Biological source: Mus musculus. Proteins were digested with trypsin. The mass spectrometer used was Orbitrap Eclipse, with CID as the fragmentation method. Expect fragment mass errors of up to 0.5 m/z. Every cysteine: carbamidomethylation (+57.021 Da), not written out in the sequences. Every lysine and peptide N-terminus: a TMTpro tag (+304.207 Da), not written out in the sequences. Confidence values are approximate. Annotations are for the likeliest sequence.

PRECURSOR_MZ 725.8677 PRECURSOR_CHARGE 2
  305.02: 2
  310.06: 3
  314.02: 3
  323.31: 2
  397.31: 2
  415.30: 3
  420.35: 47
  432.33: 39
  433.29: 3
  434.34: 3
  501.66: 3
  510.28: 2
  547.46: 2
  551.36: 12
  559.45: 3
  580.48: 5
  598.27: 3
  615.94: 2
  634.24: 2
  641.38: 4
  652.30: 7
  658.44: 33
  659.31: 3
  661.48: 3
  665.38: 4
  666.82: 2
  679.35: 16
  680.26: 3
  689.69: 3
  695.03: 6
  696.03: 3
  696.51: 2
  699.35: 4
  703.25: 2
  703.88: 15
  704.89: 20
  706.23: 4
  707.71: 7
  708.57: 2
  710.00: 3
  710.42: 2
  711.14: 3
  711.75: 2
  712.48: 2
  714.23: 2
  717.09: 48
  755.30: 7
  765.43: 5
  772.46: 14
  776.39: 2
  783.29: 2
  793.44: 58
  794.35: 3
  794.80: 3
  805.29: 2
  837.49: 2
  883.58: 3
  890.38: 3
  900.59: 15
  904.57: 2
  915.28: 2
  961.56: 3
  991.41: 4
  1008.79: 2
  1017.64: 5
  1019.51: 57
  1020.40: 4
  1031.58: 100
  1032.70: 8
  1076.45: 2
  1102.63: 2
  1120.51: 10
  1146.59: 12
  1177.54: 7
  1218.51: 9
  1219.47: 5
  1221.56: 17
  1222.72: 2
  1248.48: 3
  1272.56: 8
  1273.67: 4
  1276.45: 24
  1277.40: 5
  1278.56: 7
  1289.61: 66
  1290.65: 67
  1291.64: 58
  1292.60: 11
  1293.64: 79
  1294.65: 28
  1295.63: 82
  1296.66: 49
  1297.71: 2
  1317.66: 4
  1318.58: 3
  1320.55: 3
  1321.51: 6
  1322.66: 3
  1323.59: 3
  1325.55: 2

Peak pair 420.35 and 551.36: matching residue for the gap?
Delta = 131.01; match: methionine (M) (residue mass 131.04).

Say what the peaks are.
432.33 = y_4, 658.44 = y_6 +PE, 772.46 = y_7 +N, 900.59 = y_8 +Q, 1031.58 = y_9 +M, 420.35 = b_1 +D, 551.36 = b_2 +M, 679.35 = b_3 +Q, 793.44 = b_4 +N, 1019.51 = b_6 +PE, 1120.51 = b_7 +T, 1177.54 = b_8 +G, 415.30 = y_4-NH3, 641.38 = y_6-NH3, 883.58 = y_8-NH3, 661.48 = b_3-H2O, 776.39 = b_4-NH3, 1102.63 = b_7-H2O, 765.43 = a_4, 717.09 = prec-H2O²⁺, 433.29 = y_4+i, 659.31 = y_6+i, 680.26 = b_3+i, 794.35 = b_4+i, 1020.40 = b_6+i, 1032.70 = y_9+i

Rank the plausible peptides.
DMQNPETGVR 99%

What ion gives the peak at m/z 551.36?
m/z 551.36 = b_2; the first 2 residues (DM), charge 1+.

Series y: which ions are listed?
y4, y6, y7, y8 and y9.